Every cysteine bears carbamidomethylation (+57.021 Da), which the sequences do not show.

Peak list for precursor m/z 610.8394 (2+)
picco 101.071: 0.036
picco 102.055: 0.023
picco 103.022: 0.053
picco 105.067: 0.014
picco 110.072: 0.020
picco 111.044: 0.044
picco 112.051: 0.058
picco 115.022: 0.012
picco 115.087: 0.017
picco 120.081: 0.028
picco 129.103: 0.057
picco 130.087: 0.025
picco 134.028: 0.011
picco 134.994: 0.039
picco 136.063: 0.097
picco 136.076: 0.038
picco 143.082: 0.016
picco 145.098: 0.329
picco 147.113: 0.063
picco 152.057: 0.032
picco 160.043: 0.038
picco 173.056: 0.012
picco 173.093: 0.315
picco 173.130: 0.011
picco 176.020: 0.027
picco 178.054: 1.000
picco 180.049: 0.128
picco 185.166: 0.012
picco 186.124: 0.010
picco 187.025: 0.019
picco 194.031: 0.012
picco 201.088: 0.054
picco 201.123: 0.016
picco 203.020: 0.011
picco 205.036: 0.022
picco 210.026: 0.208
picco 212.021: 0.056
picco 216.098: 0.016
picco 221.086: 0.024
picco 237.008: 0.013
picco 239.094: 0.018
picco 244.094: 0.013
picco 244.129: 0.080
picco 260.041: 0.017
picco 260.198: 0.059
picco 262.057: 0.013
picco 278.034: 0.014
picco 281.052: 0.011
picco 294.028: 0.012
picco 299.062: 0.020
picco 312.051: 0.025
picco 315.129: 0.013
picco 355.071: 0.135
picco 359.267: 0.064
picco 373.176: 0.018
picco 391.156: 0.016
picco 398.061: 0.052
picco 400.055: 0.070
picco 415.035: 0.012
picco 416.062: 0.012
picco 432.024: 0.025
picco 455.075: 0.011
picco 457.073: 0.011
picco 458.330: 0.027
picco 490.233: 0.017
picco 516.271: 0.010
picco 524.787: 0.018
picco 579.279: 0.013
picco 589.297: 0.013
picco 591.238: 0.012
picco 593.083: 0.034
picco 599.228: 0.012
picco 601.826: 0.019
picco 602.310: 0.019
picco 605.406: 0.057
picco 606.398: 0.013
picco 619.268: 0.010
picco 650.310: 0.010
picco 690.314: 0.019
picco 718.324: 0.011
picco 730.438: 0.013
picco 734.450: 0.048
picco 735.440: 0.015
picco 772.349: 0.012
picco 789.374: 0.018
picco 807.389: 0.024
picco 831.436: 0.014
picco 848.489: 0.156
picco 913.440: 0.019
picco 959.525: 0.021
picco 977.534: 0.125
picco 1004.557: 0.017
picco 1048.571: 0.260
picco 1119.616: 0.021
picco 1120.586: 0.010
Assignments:
- 147.113: y1
- 260.198: y2
- 359.267: y3
- 458.330: y4
- 605.406: y5
- 734.450: y6
- 848.489: y7
- 977.534: y8
- 1048.571: y9
- 524.787: y9(2+)
- 1119.616: y10
- 173.093: b2
- 244.129: b3
- 373.176: b4
- 129.103: y1-H2O
- 130.087: y1-NH3
- 959.525: y8-H2O
- 516.271: y9-NH3(2+)
- 599.228: b6-NH3
- 145.098: a2
- 601.826: prec-H2O(2+)
- 602.310: prec-NH3(2+)
- 315.129: internal AEN
- 490.233: internal NEFV
- 102.055: immonium E
- 120.081: immonium F
First choice: TAAENEFVVLK [very strong, 98%]
Elemental formula: C55H89N13O18; Error: +15.9 ppm; Intensity explained: 39%; Cleavages seen: 10 of 10; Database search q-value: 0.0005; Precursor neutral mass: 1219.664 Da; Residues the ladder does not order: none

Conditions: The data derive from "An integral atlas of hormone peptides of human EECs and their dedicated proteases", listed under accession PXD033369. Sample source (organism): Homo sapiens. The sample: genotype: PCSK1 knockout. Proteins were digested with trypsin. Spectra from Orbitrap Exploris 480.